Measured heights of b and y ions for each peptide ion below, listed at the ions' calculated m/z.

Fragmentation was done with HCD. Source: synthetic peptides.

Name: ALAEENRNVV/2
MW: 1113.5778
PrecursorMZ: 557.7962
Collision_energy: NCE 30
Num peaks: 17
118.086 10 y1
185.128 67 b2
217.155 6 y2
256.166 17 b3
385.208 5 b4
392.701 3 b7^2+
449.723 14 b8^2+
465.736 3 y8^2+
487.299 3 y4
499.257 6 b9^2+
601.342 14 y5
730.384 35 y6
784.395 5 b7
859.427 46 y7
898.438 24 b8
930.464 100 y8
997.506 8 b9

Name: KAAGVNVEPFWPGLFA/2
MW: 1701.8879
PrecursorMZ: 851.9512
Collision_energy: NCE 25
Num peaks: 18
237.123 14 y2
350.207 2 y3
427.266 4 b5
504.282 100 y5
600.314 10 b11^2+
640.378 6 b7
648.840 5 b12^2+
677.351 17 b13^2+
690.361 9 y6
733.893 24 b14^2+
769.420 20 b8
807.427 14 b15^2+
934.482 10 y8
1013.541 12 b10
1063.525 3 y9
1199.621 76 b11
1353.695 3 b13
1466.779 4 b14

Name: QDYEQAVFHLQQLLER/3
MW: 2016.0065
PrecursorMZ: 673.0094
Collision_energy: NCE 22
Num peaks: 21
175.119 2 y1
244.093 22 b2
304.162 2 y2
407.156 8 b3
417.246 2 y3
450.269 2 y7^2+
518.799 18 y8^2+
530.330 3 y4
536.199 10 b4
559.749 3 b9^2+
592.333 82 y9^2+
616.291 2 b10^2+
641.867 56 y10^2+
658.388 7 y5
677.385 100 y11^2+
741.415 73 y12^2+
786.447 8 y6
805.936 42 y13^2+
887.468 53 y14^2+
899.531 6 y7
944.981 16 y15^2+

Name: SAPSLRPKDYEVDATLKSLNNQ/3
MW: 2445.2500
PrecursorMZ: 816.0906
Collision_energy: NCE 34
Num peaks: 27
147.076 100 y1
159.076 90 b2
256.129 8 b3
261.119 43 y2
343.161 14 b4
355.203 5 b7^2+
375.162 15 y3
558.296 20 b10^2+
612.346 52 b6
622.817 14 b11^2+
672.351 18 b12^2+
703.373 34 y6
729.865 23 b13^2+
815.907 6 b15^2+
816.457 46 y7
837.494 15 b8
872.449 8 b16^2+
917.505 18 y8
936.497 6 b17^2+
952.521 44 b9
980.013 9 b18^2+
988.542 14 y9
1103.569 23 y10
1115.584 11 b10
1202.638 7 y11
1244.627 26 b11
1458.722 15 b13

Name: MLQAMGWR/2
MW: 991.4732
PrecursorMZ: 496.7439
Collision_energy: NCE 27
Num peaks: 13
175.119 5 y1
245.132 24 b2
275.134 3 y4^2+
361.198 3 y2
373.190 15 b3
374.682 8 y6^2+
418.220 25 y3
431.224 6 y7^2+
444.228 6 b4
549.260 26 y4
620.297 65 y5
748.356 100 y6
861.440 16 y7

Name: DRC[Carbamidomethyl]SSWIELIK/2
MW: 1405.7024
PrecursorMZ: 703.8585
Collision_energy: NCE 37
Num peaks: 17
147.113 37 y1
260.197 22 y2
272.135 3 b2
373.281 6 y3
396.658 9 b6^2+
432.166 2 b3
453.200 5 b7^2+
502.324 5 y4
517.722 5 b8^2+
519.198 2 b4
606.230 11 b5
646.345 3 y10^2+
792.309 53 b6
905.393 26 b7
1034.436 100 b8
1147.520 28 b9
1260.604 5 b10

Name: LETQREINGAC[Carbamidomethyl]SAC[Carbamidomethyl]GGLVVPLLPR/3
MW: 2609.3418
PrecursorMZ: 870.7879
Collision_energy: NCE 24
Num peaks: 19
272.172 10 y2
298.200 4 y5^2+
595.393 27 y5
694.461 18 y6
793.529 18 y7
852.875 6 b16^2+
870.948 100 y17^2+
906.614 4 y8
909.417 6 b17^2+
958.951 4 b18^2+
963.635 6 y9
984.511 4 b8
1008.485 2 b19^2+
1020.656 12 y10
1112.569 8 b10
1113.554 2 b21^2+
1180.687 8 y11
1272.600 2 b11
1430.669 4 b13

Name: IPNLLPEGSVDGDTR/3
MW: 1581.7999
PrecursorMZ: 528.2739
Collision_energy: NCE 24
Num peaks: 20
211.144 1 b2
282.125 3 y5^2+
325.187 4 b3
331.659 8 y6^2+
375.175 2 y7^2+
391.194 5 y3
438.271 14 b4
448.215 37 y4
516.733 10 y10^2+
551.355 38 b5
563.242 100 y5
648.408 2 b6
662.310 14 y6
735.365 1 y14^2+
749.342 2 y7
777.451 8 b7
806.364 8 y8
834.472 15 b8
921.504 26 b9
1020.572 2 b10

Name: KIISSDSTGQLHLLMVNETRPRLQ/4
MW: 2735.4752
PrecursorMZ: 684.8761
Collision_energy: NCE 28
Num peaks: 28
147.076 35 y1
242.186 18 b2
355.270 12 b3
385.735 35 y6^2+
536.300 24 y13^3+
622.332 12 y10^2+
634.336 18 b12^2+
669.370 6 y17^3+
678.874 59 y11^2+
690.878 12 b13^2+
698.381 24 y18^3+
735.417 53 y12^2+
736.723 12 y19^3+
765.734 41 y20^3+
794.745 88 y21^3+
803.946 47 y13^2+
826.448 18 b22^3+
832.441 100 b8
860.488 18 y14^2+
870.134 18 y23^3+
953.028 18 y16^2+
1003.552 6 y17^2+
1017.521 6 b10
1047.068 12 y18^2+
1104.581 6 y19^2+
1130.605 6 b11
1148.097 6 y20^2+
1191.613 12 y21^2+